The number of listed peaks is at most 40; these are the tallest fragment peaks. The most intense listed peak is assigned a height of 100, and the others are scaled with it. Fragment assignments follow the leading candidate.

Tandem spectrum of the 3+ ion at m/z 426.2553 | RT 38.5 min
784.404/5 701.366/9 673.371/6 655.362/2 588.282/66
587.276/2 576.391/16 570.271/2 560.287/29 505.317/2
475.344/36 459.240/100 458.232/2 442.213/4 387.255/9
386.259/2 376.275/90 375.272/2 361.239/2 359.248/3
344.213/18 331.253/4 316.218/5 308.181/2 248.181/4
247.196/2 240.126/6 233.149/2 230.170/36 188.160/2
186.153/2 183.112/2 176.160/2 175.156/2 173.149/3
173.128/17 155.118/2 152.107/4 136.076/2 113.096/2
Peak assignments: 376.275: y1, 475.344: y2, 576.391: y3, 344.213: b1, 459.240: b2, 588.282: b3, 701.366: b4, 359.248: y1-NH3, 442.213: b2-NH3, 570.271: b3-H2O, 784.404: b5-H2O, 316.218: a1, 560.287: a3, 673.371: a4, 230.170: tag ion
Candidate peptides:
1) [TMT6plex]-NDELTVK[TMT6plex]: very strong
Elemental formula: C50[13C]8H99N11[15N]2O18
Precursor error: +0.0 ppm
Backbone bonds with an ion: 6 of 6
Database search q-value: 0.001
Observed mass: 1275.744 Da
Stretches of unproven order: none

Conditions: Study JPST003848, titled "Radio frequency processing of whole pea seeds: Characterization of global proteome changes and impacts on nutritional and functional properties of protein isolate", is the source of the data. organism=Lathyrus oleraceus subsp. oleraceus. Experimental condition: material: seed protein isolate. The proteins were cleaved with trypsin. The instrument was Q Exactive, and the fragmentation method was HCD.